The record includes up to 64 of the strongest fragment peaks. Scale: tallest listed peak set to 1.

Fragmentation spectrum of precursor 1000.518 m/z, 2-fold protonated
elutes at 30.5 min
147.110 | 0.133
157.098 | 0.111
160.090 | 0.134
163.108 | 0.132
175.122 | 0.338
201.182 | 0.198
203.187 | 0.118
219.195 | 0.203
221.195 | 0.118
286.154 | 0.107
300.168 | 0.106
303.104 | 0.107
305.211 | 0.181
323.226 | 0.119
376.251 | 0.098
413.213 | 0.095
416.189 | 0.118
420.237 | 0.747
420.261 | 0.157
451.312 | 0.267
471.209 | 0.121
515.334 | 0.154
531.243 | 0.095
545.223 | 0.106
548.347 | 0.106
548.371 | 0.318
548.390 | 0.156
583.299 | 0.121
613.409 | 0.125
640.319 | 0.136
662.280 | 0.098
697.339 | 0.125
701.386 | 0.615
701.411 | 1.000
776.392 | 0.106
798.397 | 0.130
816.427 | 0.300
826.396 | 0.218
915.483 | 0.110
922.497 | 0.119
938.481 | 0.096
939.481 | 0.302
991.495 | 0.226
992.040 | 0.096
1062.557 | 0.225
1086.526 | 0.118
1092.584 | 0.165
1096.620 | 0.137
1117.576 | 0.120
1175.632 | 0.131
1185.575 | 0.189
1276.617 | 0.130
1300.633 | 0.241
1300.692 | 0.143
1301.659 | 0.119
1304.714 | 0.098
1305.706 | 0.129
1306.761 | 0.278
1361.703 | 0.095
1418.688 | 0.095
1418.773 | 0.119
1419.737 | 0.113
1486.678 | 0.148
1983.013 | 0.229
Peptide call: [iTRAQ8plex]-DYGGELFVNGEIVQR
Match confidence: very strong, 99%
Chemical formula: C82[13C]7H138N23[15N]O28
Calculated monoisotopic mass: 1999.0318 Da
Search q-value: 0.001
Assignments:
147.110 | 0.133 "?"
157.098 | 0.111 "?"
160.090 | 0.134 "?"
163.108 | 0.132 "?"
175.122 | 0.338 "y1"
201.182 | 0.198 "?"
203.187 | 0.118 "?"
219.195 | 0.203 "?"
221.195 | 0.118 "?"
286.154 | 0.107 "y2-NH3"
300.168 | 0.106 "?"
303.104 | 0.107 "?"
305.211 | 0.181 "whole tag"
323.226 | 0.119 "?"
376.251 | 0.098 "?"
413.213 | 0.095 "?"
416.189 | 0.118 "?"
420.237 | 0.747 "b1"
420.261 | 0.157 "?"
451.312 | 0.267 "?"
471.209 | 0.121 "?"
515.334 | 0.154 "y4"
531.243 | 0.095 "?"
545.223 | 0.106 "?"
548.347 | 0.106 "?"
548.371 | 0.318 "?"
548.390 | 0.156 "?"
583.299 | 0.121 "b2"
613.409 | 0.125 "?"
640.319 | 0.136 "b3"
662.280 | 0.098 "?"
697.339 | 0.125 "b4"
701.386 | 0.615 "y6"
701.411 | 1.000 "?"
776.392 | 0.106 "?"
798.397 | 0.130 "y7-NH3"
816.427 | 0.300 "?"
826.396 | 0.218 "b5"
915.483 | 0.110 "?"
922.497 | 0.119 "?"
938.481 | 0.096 "?"
939.481 | 0.302 "b6"
991.495 | 0.226 "p-H2O(2+)"
992.040 | 0.096 "?"
1062.557 | 0.225 "?"
1086.526 | 0.118 "b7"
1092.584 | 0.165 "?"
1096.620 | 0.137 "?"
1117.576 | 0.120 "?"
1175.632 | 0.131 "?"
1185.575 | 0.189 "?"
1276.617 | 0.130 "?"
1300.633 | 0.241 "?"
1300.692 | 0.143 "?"
1301.659 | 0.119 "?"
1304.714 | 0.098 "?"
1305.706 | 0.129 "?"
1306.761 | 0.278 "?"
1361.703 | 0.095 "?"
1418.688 | 0.095 "?"
1418.773 | 0.119 "?"
1419.737 | 0.113 "?"
1486.678 | 0.148 "?"
1983.013 | 0.229 "?"

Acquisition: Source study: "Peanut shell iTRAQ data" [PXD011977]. The material is from Arachis hypogaea. Sample conditions: run type: fraction series; material: shell; extract: high-pH reversed-phase peptide fraction; itraq channels: mixed treatment conditions. Enzyme used for proteolysis: trypsin. The instrument was TripleTOF 5600.